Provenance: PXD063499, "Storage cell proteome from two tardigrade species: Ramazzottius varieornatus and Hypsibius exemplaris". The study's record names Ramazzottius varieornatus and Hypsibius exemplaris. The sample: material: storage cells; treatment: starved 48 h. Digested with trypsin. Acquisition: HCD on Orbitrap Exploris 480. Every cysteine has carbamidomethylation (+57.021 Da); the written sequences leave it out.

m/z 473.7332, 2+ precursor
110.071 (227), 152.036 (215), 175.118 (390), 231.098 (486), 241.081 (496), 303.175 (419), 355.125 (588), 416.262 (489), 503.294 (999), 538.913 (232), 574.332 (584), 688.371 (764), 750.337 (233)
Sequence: EENASIQR
Certainty: 99%
Molecular formula: C37H63N13O16
Precursor mass error: +0.3 ppm
Share of listed intensity explained: 85%
Bonds covered: 6 of 7
Source protein: UPAR/Ly6 domain-containing protein (RvY_17108-1, A0A1D1W1V6)
Residues: 578-585
Species: Ramazzottius varieornatus
Measured neutral mass: 945.452 Da
Matched peaks: 503.294 (y4), 688.371 (y6), 355.125 (b3-H2O), 574.332 (y5), 241.081 (b2-H2O), 416.262 (y3), 231.098 (a2), 303.175 (y2), 175.118 (y1)